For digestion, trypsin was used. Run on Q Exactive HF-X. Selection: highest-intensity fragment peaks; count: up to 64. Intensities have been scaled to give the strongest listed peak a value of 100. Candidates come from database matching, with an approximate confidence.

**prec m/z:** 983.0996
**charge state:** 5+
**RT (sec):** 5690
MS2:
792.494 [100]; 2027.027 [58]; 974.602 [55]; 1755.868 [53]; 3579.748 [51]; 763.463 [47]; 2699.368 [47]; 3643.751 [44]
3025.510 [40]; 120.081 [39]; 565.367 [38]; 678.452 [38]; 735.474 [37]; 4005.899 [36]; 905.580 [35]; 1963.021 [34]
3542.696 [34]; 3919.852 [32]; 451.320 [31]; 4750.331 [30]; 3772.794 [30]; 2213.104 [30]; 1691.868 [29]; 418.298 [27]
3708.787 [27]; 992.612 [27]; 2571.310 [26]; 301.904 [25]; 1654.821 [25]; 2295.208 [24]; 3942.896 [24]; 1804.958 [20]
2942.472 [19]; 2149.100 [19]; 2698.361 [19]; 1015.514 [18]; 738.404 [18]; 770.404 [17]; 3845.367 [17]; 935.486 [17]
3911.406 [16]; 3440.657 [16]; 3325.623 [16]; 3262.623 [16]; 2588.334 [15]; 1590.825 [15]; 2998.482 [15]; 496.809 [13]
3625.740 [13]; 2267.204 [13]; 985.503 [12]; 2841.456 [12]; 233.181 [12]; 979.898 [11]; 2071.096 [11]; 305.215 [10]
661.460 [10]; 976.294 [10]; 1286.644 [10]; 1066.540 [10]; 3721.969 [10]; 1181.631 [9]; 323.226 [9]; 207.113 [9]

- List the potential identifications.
  [TMTpro]-LFIGGLSFETTDESLRSHFEQWGTLTDC[Carbamidomethyl]VVM[Oxidation]RDPNTK[TMTpro]
Confidence in the match: high
Alternative assignments: nothing close

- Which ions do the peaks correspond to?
  792.494 b5
2027.027 y15
974.602 b7-H2O
1755.868 y12
3579.748 y28-CH4SO
763.463 y4
2699.368 b21
3643.751 y28
3025.510 b24-H2O
120.081 imm(F)
565.367 b2
678.452 b3
735.474 b4
905.580 b6
1963.021 y15-CH4SO
3542.696 y27
3919.852 y30
451.320 y1
3772.794 y29
2213.104 y16
1691.868 y12-CH4SO
418.298 b1
3708.787 y29-CH4SO
992.612 b7
2571.310 b20
1654.821 y11
2295.208 b18
3942.896 y31-CH4SO
1804.958 y13-CH4SO
2942.472 b23
2149.100 y16-CH4SO
738.404 y10-CH4SO++
770.404 y10++
3262.623 y25-CH4SO
1590.825 y11-CH4SO
3625.740 y28-H2O
2267.204 a18
985.503 y14++
2071.096 b16
305.215 cleaved tag
1066.540 y24+++
1181.631 y7

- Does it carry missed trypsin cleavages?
  The missed-cleavage count is 2, with no cut after R16 and R32.

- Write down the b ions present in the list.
  b1, b2, b3, b4, b5, b6, b7, b16, b18, b20, b21 and b23.